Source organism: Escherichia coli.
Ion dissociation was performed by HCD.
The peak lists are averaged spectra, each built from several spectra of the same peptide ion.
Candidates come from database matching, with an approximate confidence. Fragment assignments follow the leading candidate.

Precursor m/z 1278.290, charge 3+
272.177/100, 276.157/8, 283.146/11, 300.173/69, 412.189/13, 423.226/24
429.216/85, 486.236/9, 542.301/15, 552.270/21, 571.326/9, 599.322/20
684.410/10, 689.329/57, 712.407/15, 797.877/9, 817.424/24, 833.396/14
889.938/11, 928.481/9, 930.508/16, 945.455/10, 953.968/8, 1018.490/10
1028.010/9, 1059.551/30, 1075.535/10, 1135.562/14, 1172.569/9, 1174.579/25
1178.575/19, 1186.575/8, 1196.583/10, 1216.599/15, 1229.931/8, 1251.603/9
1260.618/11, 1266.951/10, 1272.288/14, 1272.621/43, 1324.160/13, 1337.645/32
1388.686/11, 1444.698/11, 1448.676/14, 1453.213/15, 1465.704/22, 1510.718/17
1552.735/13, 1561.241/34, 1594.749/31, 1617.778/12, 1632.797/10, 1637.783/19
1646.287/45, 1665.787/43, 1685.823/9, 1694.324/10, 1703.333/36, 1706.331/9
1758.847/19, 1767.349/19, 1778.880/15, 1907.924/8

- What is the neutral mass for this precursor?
  The calculation (m/z − 1.00728) × 3 returns 3831.848 Da.

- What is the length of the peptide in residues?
  31 residues in total.

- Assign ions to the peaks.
  272.177 a2, 276.157 y2, 300.173 b2, 423.226 y3, 429.216 b3, 542.301 b4, 552.270 y4, 571.326 a5, 599.322 b5, 684.410 a6, 689.329 y5, 712.407 b6, 797.877 y12^2, 817.424 y6, 833.396 y13^2, 889.938 y14^2, 928.481 b8, 930.508 y7, 945.455 y15-NH3^2, 953.968 y15^2, 1018.490 y16^2, 1028.010 b17^2, 1059.551 y8, 1135.562 y28^3, 1174.579 y9, 1178.575 y29^3, 1186.575 b10, 1251.603 y20-NH3^2, 1272.288 prec-H2O^3, 1272.621 prec-NH3^3, 1324.160 y21^2, 1337.645 y10, 1388.686 y22^2, 1444.698 y23-NH3^2, 1448.676 y11-NH3, 1453.213 y23^2, 1465.704 y11, 1510.718 y24^2, 1552.735 y25-NH3^2, 1561.241 y25^2, 1594.749 y12, 1617.778 y26^2, 1632.797 b27-NH3^2, 1637.783 y27-NH3^2, 1646.287 y27^2, 1665.787 y13, 1694.324 y28-NH3^2, 1758.847 y29-NH3^2, 1767.349 y29^2, 1778.880 y14

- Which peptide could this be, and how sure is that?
  WLELGLTDEEKQNQLEQLAEQYDELKHEFEK
Match probability: 0.99